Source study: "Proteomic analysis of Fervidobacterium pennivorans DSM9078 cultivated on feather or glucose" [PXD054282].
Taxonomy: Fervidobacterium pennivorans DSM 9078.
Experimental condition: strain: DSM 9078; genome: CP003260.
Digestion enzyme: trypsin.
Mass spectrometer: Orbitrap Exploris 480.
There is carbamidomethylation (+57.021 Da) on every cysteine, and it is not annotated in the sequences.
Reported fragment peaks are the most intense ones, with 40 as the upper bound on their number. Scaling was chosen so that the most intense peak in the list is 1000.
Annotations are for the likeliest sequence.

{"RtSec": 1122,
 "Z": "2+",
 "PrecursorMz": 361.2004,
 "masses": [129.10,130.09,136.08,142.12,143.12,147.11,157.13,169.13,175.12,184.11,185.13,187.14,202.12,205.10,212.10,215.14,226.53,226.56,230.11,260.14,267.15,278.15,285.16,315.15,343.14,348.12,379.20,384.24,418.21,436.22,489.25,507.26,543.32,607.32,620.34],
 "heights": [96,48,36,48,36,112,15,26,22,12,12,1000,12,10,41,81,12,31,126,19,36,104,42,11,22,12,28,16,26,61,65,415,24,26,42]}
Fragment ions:
y(1) 147.11
y(2) 278.15
y(3) 379.20
y(4) 436.22
y(5) 507.26
y(6) 620.34
b(2) 215.14
y(1)-H2O 129.10
y(1)-NH3 130.09
y(2)-H2O 260.14
y(4)-H2O 418.21
y(5)-H2O 489.25
a(2) 187.14
internal IA-CO 157.13
internal IA 185.13
internal AGT-H2O 212.10
internal AGT 230.11
Possible identities:
* TIAGTMK: 0.99
Modified residues: none; Molecular formula: C30H56N8O10S; Theoretical neutral mass: 720.3840 Da; Precursor mass error: +3.1 ppm; Explained intensity: 84%; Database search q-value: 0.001; Protein: 8-amino-7-ketopelargonate synthase (Ferpe_1636, H9UDV1); Protein positions: 78-84; Precursor neutral mass: 720.386 Da; Residues whose order the peaks leave open: none